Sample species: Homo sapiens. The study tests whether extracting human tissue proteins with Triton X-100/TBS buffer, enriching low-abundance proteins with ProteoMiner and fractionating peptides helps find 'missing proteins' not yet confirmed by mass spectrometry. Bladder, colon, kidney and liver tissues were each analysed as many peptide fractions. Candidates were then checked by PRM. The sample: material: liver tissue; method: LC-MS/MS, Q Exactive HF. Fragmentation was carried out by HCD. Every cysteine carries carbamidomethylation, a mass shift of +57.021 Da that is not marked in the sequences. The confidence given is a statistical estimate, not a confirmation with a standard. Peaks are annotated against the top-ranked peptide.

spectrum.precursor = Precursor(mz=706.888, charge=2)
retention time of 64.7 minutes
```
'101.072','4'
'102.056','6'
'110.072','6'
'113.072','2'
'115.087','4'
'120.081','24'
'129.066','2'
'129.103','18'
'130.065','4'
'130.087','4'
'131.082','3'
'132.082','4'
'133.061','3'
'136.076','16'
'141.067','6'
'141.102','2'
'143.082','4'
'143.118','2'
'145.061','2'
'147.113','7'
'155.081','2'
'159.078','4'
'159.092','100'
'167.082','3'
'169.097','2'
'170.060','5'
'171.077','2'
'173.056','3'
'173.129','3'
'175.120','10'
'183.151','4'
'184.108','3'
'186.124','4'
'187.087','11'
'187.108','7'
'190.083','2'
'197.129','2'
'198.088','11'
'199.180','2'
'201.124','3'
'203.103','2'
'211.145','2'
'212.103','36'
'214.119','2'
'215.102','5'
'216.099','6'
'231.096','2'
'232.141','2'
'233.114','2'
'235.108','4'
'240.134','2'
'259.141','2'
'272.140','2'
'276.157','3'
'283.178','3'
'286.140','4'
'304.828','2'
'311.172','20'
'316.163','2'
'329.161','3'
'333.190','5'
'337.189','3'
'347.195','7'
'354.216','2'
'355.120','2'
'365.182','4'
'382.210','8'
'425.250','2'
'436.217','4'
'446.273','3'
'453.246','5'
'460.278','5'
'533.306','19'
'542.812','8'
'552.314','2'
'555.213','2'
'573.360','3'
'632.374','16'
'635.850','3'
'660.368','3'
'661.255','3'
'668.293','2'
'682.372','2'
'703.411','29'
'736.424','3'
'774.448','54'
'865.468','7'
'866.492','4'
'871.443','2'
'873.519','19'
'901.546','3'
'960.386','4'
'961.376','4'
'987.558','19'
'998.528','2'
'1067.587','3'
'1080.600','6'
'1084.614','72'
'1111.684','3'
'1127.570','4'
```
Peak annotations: {"y1+": 175.12, "y2+": 232.14, "y3+": 333.19, "y4+": 446.27, "y5+": 533.31, "y6+": 632.37, "y7+": 703.41, "y8+": 774.45, "y9+": 873.52, "y10+": 987.56, "y11+": 1084.61, "y11++": 542.81, "y12++": 635.85, "b2+": 143.08, "b3+": 329.16, "y3-NH3+": 316.16, "y11-NH3+": 1067.59, "a2+": 115.09, "int TG-CO": 131.08, "int TG-H2O": 141.07, "int TG": 159.08, "int VS-H2O": 169.10, "int SI-CO": 173.13, "int PN-CO": 184.11, "int NV-CO": 186.12, "int VS": 187.11, "int SI": 201.12, "int PN": 212.10, "int NV": 214.12, "int PNV": 311.17, "int PNVA": 382.21, "int PNVAA": 453.25, "int PNVAAV": 552.31, "imm(W)": 159.09}
Plausible peptides:
* AAWPNVAAVSITGR	0.99
Chemical formula: C63H101N19O18
Theoretical neutral mass: 1411.7572 Da
Backbone bonds with an ion: 12 of 13
From protein: Triokinase/FMN cyclase (TKFC, Q3LXA3)
Location: 334-347
Observed mass: 1411.761 Da